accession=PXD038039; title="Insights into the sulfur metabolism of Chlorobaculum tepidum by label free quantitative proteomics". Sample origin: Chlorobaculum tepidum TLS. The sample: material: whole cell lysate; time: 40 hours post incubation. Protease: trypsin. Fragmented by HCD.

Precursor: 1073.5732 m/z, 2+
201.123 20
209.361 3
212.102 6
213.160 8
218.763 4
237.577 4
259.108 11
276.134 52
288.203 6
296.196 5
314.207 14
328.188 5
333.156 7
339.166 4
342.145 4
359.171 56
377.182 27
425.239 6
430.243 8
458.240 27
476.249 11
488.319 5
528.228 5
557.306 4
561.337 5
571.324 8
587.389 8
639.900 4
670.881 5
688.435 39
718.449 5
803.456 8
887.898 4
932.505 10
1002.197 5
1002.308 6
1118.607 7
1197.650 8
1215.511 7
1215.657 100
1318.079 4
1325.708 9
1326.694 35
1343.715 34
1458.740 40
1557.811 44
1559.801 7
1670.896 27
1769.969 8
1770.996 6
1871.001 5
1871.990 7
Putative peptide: FQTVIVDQPSVEDTVSILR, confident, 99%
Mods: none | Formula: C95H156N24O32 | Backbone bonds with an ion: 14 of 18 | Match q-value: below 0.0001 | Protein: Probable chaperone protein ClpB 2 (clpB2, Q8KA87) | Taxon: Chlorobaculum tepidum | Precursor neutral mass: 2145.132 Da | Order not shown by the fragments: F1-Q2, S10-V11, S16-I17, L18-R19
Fragment ions:
mz,ion
1215.657,y11
359.171,b3-H2O
276.134,b2
1557.811,y14
1458.740,y13
688.435,y6
1326.694,y12-NH3
1343.715,y12
377.182,b3
1670.896,y15
458.240,b4-H2O
201.123,int(TV)
314.207,int(TVI)
476.249,b4
259.108,b2-NH3
932.505,y8
1325.708,y12-H2O
587.389,y5
803.456,y7
571.324,b5-H2O
1197.650,y11-H2O
213.160,int(VI)
1769.969,y16
1118.607,y10
1871.990,y17 M+1
288.203,y2
1871.001,y17
488.319,y4
328.188,int(IVD)
296.196,int(TVI-H2O)
528.228,int(PSVED)